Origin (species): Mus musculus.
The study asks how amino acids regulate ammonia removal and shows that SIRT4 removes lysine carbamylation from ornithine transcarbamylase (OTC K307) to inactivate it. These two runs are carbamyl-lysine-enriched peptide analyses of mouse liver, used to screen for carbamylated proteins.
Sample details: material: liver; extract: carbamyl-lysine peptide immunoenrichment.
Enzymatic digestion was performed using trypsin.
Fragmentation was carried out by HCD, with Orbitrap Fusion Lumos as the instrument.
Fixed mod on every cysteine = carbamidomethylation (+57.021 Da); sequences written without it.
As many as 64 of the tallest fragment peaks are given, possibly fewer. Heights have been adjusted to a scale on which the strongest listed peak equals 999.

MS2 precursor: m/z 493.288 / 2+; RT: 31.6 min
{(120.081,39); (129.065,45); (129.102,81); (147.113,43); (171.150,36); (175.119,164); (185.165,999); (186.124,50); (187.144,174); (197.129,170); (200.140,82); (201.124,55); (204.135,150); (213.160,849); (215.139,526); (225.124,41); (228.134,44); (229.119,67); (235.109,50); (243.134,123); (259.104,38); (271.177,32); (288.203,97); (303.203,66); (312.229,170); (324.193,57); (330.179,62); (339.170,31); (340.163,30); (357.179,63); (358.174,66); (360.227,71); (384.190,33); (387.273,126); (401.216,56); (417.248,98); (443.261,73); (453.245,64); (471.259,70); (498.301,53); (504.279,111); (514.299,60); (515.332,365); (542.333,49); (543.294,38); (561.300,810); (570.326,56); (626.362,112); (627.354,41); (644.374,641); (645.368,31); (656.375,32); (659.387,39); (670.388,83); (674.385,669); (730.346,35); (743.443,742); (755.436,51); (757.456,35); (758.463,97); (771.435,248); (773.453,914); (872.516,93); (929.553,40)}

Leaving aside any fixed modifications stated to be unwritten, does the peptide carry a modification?
No, none.

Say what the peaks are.
175.119 = y1 +R, 288.203 = y2 +I, 387.273 = y3 +V, 515.332 = y4 +Q, 644.374 = y5 +E, 743.443 = y6 +V, 243.134 = b2 +EI, 271.177 = y2-NH3, 498.301 = y4-NH3, 626.362 = y5-H2O, 627.354 = y5-NH3, 225.124 = b2-H2O, 324.193 = b3-H2O, 215.139 = a2, 357.179 = int VEQ

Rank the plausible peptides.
{"EIVEQVIR": "very high, 99%"}
Apparently also in the isolation window: LVVLGSGGVGK, charge 2, m/z 493.31; its peaks: 147.113 = y1, 204.135 = y2, 213.160 = b2, 303.203 = y3, 312.229 = b3, 360.227 = y4, 417.248 = y5, 504.279 = y6, 561.300 = y7, 674.385 = y8, 773.453 = y9, 872.516 = y10